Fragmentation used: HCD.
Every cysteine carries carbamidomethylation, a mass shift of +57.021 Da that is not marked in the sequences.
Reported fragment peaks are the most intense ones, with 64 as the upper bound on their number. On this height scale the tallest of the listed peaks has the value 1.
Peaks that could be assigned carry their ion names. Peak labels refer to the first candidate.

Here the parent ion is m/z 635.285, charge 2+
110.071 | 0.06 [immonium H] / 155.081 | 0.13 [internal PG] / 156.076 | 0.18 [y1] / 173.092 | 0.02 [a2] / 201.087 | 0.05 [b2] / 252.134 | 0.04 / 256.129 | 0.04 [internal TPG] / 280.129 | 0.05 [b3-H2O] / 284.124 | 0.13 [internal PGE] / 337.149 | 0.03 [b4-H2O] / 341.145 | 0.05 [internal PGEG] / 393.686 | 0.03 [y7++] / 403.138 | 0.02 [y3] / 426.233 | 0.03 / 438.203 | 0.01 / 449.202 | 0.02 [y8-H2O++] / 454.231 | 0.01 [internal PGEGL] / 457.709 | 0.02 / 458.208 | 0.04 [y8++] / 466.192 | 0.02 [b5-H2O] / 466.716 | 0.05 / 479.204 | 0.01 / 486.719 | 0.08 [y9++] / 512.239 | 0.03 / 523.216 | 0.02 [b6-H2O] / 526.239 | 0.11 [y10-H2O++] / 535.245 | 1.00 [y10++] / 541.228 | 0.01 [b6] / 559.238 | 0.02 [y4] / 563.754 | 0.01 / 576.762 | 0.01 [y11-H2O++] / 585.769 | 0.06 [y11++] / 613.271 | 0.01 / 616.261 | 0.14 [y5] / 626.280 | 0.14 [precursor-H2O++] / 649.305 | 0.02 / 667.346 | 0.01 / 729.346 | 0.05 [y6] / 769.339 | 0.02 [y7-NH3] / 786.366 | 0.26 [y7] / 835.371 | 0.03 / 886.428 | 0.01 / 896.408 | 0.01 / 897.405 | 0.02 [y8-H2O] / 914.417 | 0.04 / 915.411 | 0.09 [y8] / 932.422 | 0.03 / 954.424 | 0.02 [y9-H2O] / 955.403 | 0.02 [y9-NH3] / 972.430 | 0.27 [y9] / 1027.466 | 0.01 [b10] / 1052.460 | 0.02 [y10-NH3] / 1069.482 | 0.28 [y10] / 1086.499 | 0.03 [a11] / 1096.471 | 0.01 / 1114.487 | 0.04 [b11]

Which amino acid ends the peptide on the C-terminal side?
Histidine (H)

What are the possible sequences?
[Acetyl]-GTPGEGLGRCSH [0.99]

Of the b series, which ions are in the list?
b2, b6, b10 and b11.

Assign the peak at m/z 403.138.
At m/z 403.138: y3, corresponding to the last 3 residues (CSH), charge 1+.

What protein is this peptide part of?
Putative hydrolase DDAH2 (DDAH2, O95865), residues 2 to 13.